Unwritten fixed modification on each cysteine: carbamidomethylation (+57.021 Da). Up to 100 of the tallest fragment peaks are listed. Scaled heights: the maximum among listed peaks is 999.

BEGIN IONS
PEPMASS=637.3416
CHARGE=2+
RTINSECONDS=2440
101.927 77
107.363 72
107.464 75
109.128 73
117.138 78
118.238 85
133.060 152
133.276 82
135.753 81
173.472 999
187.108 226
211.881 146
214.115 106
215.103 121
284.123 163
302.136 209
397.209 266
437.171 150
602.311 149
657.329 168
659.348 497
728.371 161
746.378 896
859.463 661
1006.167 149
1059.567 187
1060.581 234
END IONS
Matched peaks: 659.348 -> y6, 746.378 -> y7 +S, 859.463 -> y8 +L, 215.103 -> b2 +DV, 302.136 -> b3 +S, 728.371 -> y7-H2O, 284.123 -> b3-H2O, 397.209 -> b4-H2O, 187.108 -> a2
Proposed peptide: DVSLLSGGELQR
Match probability: 0.90
Modifications: none | Formula: C53H92N16O20 | Calculated monoisotopic mass: 1272.6674 Da | Precursor mass error: +1.0 ppm | Explained intensity: 51% | Bonds covered: 5 of 11 | Protein: Translation initiation factor RLI1 (rli1, B6K4U5) | Protein's organism: Schizosaccharomyces japonicus | Residues the ladder does not order: D1-V2, G7-R12

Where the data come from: The sample under study is from Schizosaccharomyces japonicus. Sample conditions: material: vegetative cells; genotype: parental strain (untagged); treatment: no bait (parental control); extract: streptavidin enrichment of biotinylated proteins. The peptides come from proteins digested with trypsin. MS2 spectra: HCD, acquired on Orbitrap Fusion.